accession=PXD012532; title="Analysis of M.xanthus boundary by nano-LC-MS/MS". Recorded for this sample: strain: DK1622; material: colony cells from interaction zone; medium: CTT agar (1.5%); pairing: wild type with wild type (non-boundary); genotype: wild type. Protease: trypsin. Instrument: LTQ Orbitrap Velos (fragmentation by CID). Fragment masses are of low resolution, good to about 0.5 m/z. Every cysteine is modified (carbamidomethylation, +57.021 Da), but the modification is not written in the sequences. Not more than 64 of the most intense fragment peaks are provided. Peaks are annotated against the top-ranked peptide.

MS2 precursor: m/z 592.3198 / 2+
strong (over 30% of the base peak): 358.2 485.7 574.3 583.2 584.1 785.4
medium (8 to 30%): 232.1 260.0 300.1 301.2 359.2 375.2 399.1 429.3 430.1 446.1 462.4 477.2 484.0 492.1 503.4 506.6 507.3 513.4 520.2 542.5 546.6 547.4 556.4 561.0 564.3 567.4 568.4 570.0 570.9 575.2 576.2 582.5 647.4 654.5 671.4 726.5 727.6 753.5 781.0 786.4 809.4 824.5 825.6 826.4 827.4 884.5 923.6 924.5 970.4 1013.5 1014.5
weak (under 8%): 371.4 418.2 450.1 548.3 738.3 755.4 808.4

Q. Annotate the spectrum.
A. 300.1 is b3 | 301.2 is y3 | 358.2 is y4 | 371.4 is a4 | 399.1 is b4 | 429.3 is y5 | 583.2 is prec-H2O 2+ | 671.4 is y7 | 738.3 is b7-NH3 | 755.4 is b7 | 785.4 is y8 | 786.4 is y8 13C | 808.4 is b8-H2O | 809.4 is b8-NH3 | 826.4 is b8 | 884.5 is y9 | 1013.5 is y10 | 1014.5 is y10 13C

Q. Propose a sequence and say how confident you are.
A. VAEVNELAGPGK - firm, 99%

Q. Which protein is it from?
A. DNA topoisomerase (ATP-hydrolyzing) (MXAN_2485, Q1D9G9), residues 722 to 733.